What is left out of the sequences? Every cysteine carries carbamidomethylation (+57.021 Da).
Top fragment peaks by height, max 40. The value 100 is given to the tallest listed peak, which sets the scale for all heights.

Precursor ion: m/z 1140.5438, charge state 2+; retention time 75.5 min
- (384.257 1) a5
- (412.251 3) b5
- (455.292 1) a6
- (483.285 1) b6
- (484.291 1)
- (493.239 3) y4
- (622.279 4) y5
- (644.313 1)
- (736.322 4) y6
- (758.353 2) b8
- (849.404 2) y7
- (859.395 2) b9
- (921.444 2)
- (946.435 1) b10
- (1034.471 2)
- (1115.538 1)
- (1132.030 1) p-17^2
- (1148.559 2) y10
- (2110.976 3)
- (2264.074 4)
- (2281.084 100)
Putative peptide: GLGLAACDTSSVLDALNECVSK
Assignment confidence: very likely
Other candidates: none in contention
Modified residues: only the fixed ones; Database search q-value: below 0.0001; Residues whose order the peaks leave open: G1-A5, C7-D8, S11-V12, L13-A15, C19-K22

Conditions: The enzyme used for digestion was trypsin.